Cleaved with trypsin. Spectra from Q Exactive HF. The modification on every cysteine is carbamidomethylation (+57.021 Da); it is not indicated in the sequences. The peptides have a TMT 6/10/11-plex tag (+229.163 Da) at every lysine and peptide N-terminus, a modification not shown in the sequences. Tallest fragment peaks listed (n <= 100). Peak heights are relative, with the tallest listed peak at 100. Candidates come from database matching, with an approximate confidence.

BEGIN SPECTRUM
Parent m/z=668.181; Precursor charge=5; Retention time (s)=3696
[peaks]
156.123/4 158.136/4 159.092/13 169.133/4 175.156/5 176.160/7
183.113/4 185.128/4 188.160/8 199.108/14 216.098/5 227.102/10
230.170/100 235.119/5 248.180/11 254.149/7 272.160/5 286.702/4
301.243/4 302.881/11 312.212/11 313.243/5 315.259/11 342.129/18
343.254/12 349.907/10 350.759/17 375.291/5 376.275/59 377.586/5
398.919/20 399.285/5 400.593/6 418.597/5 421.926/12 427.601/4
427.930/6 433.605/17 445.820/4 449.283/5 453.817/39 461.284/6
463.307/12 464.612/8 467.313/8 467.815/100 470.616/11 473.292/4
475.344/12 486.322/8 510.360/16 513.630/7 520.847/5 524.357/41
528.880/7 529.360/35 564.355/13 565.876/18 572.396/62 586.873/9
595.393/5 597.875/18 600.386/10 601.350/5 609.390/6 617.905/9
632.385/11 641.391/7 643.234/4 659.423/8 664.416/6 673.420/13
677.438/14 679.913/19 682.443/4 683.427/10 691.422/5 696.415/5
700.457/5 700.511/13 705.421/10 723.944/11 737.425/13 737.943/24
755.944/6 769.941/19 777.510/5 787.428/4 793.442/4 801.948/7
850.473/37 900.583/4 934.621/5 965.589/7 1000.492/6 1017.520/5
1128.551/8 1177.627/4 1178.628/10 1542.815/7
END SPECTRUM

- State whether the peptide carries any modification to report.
  Modified: yes (oxidation on M6).

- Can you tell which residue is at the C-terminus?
  Lysine [K].

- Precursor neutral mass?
  Neutral mass = 5 × (m/z − 1.00728) = 3335.869 Da.

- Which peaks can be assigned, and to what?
  159.092: immonium W | 199.108: int. PE-CO | 216.098: int. SQ | 227.102: int. PE | 230.170: intact tag | 235.119: int. PH | 286.702: y(3)++ | 312.212: b(4)+++ | 315.259: a(1) | 342.129: int. PED | 343.254: b(1) | 349.907: b(5)+++ | 350.759: b(2)++ | 376.275: y(1) | 398.919: b(6)+++ | 399.285: b(3)++ | 427.930: b(7)+++ | 467.815: b(4)++ | 470.616: b(8)+++ | 473.292: int. DK | 475.344: y(2) | 486.322: int. KQ | 513.630: b(9)+++ | 520.847: y(5)-NH3++ | 524.357: b(5)++ | 529.360: y(5)++ | 572.396: y(3) | 586.873: y(6)++ | 597.875: b(6)++ | 601.350: int. DKQ | 632.385: b(7)-H2O++ | 641.391: b(7)++ | 643.234: int. PEDWD | 679.913: y(7)++ | 682.443: y(4)-H2O | 683.427: y(4)-NH3 | 696.415: b(8)-H2O++ | 700.457: y(4) | 700.511: b(2) | 705.421: b(8)++ | 737.425: y(8)++ | 769.941: b(9)++ | 787.428: int. WDKQ | 793.442: y(9)-NH3++ | 801.948: y(9)++ | 850.473: y(10)++ | 934.621: b(4) | 1000.492: int. PEDWDK

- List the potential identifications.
  IKPHLM(ox)SQEVPEDWDKQPVK (99%)

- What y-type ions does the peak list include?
  y1, y2, y3, y4, y5, y6, y7, y8, y9 and y10.

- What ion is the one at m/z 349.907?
  The signal at m/z 349.907 corresponds to b(5)+++, namely the first 5 residues (IKPHL), charge 3+.

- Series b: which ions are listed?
  b1, b2, b3, b4, b5, b6, b7, b8 and b9.

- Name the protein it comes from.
  Protein disulfide-isomerase (P4hb, P09103), residues 353 to 372.